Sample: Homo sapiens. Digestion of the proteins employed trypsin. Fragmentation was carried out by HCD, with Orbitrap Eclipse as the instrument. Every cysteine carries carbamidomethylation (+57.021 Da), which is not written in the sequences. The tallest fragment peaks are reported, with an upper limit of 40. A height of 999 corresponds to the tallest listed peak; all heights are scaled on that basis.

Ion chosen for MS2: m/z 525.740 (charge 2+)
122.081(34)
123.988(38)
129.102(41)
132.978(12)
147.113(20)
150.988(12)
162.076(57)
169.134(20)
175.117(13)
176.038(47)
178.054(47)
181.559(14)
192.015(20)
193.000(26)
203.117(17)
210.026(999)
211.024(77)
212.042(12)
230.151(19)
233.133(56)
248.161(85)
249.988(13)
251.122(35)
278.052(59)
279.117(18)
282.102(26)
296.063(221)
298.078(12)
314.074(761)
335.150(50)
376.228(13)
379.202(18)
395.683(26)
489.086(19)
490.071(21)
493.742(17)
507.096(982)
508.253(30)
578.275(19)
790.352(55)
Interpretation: M[Oxidation]LPDKDCR
Confidence in the match: good
Could also be: n/a
Modifications: oxidation on M1 | Calculated mass: 1049.4634 Da | Bond coverage: 4 of 7 | Protein's organism: Homo sapiens | Neutral mass: 1049.465 Da
Ions assigned:
122.081(34) <unassigned>
123.988(38) <unassigned>
129.102(41) <unassigned>
132.978(12) <unassigned>
147.113(20) <unassigned>
150.988(12) <unassigned>
162.076(57) <unassigned>
169.134(20) <unassigned>
175.117(13) <y1>
176.038(47) <unassigned>
178.054(47) <unassigned>
181.559(14) <unassigned>
192.015(20) <unassigned>
193.000(26) <unassigned>
203.117(17) <unassigned>
210.026(999) <unassigned>
211.024(77) <unassigned>
212.042(12) <unassigned>
230.151(19) <unassigned>
233.133(56) <a2>
248.161(85) <unassigned>
249.988(13) <unassigned>
251.122(35) <unassigned>
278.052(59) <unassigned>
279.117(18) <unassigned>
282.102(26) <unassigned>
296.063(221) <unassigned>
298.078(12) <unassigned>
314.074(761) <unassigned>
335.150(50) <y2>
376.228(13) <unassigned>
379.202(18) <unassigned>
395.683(26) <y6(2+)>
489.086(19) <unassigned>
490.071(21) <unassigned>
493.742(17) <p-CH4SO(2+)>
507.096(982) <unassigned>
508.253(30) <unassigned>
578.275(19) <y4>
790.352(55) <y6>